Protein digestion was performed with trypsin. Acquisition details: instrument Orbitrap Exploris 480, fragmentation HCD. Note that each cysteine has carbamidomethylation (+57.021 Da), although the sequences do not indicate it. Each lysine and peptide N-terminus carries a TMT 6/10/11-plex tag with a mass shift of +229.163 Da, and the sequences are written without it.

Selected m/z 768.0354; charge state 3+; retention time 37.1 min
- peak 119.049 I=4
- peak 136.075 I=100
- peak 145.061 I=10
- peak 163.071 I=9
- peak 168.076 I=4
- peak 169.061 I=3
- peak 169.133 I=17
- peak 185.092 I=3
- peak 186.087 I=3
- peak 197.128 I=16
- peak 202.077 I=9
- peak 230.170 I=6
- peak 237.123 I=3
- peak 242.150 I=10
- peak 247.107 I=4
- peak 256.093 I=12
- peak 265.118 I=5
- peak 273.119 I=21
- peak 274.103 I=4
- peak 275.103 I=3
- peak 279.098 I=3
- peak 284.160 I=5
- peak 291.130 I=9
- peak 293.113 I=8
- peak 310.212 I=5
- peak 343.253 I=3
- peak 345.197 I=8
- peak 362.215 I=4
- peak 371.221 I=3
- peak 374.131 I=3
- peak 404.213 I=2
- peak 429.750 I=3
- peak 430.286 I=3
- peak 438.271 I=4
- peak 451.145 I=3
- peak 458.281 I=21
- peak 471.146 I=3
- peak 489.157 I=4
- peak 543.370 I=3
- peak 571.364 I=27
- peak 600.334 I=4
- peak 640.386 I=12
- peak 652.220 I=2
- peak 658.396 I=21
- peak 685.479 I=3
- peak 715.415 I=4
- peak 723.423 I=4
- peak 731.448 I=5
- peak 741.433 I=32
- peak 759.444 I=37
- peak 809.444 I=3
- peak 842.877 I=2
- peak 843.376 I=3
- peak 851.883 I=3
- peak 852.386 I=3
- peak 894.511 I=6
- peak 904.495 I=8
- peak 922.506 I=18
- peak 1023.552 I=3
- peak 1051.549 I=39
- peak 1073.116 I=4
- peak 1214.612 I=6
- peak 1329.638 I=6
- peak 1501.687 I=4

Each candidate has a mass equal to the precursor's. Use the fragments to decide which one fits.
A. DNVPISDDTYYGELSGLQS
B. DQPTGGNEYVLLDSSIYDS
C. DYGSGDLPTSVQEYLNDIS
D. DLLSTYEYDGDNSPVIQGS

Answer: D

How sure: 0.99
Assignments: 136.08 [immonium Y], 145.06 [y2-H2O], 163.07 [y2], 169.13 [internal-PV-CO], 185.09 [internal-SP], 186.09 [internal-QG], 197.13 [internal-PV], 230.17 [tag ion], 237.12 [internal-TY-CO], 242.15 [internal-IQ], 247.11 [internal-TY-H2O], 265.12 [internal-TY], 273.12 [y3-H2O], 274.10 [y3-NH3], 275.10 [internal-YE-H2O], 279.10 [internal-YD], 284.16 [internal-SPV], 291.13 [y3], 293.11 [internal-YE], 310.21 [internal-PVI], 345.20 [b1], 374.13 [internal-GDNS], 404.21 [y4], 430.29 [a2], 438.27 [internal-PVIQ], 451.15 [internal-YDGD], 458.28 [b2], 543.37 [a3], 571.36 [b3], 600.33 [y6], 640.39 [b4-H2O], 658.40 [b4], 731.45 [a5], 741.43 [b5-H2O], 759.44 [b5], 894.51 [a6], 904.50 [b6-H2O], 922.51 [b6], 1023.55 [a7], 1051.55 [b7], 1214.61 [b8], 1329.64 [b9], 1501.69 [b11]